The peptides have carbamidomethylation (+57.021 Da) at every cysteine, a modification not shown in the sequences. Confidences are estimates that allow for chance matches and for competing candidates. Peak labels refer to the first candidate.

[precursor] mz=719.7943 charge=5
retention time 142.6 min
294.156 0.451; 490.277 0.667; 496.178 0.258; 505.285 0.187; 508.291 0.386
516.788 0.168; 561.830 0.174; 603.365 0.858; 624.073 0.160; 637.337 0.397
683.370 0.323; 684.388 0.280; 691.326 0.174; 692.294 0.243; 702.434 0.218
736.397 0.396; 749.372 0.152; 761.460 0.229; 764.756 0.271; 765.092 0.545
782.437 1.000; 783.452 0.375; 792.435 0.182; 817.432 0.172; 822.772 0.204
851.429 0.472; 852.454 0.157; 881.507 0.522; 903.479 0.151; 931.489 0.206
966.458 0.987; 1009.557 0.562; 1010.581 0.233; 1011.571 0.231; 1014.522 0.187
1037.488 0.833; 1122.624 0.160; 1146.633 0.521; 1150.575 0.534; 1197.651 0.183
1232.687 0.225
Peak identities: {"1011.571": "y9", "903.479": "y16++", "1146.633": "y20++", "764.756": "y20+++", "1232.687": "y22++", "294.156": "b3", "490.277": "b5", "603.365": "b6", "702.434": "b7", "931.489": "b9", "1122.624": "y11-NH3", "1014.522": "b10-H2O", "765.092": "y20+++ M+1"}
Shortlist:
1. HGVPVIVDNTVATPYLLRPFEHGADIVVHSLTK 0.90
Calculated monoisotopic mass: 3593.9358 Da; Error: -0.2 ppm; Intensity explained: 32%; Bond coverage: 9 of 32

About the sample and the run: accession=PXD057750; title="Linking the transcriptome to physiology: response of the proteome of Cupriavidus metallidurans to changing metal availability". The sample derives from Cupriavidus metallidurans CH34. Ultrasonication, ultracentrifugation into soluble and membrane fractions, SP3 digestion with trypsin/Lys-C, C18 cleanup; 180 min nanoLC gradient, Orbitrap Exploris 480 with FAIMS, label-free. Recorded for this sample: medium: Tris-buffered mineral salt medium with sodium gluconate. Protein digestion was performed with trypsin. Acquisition: HCD on Orbitrap Exploris 480.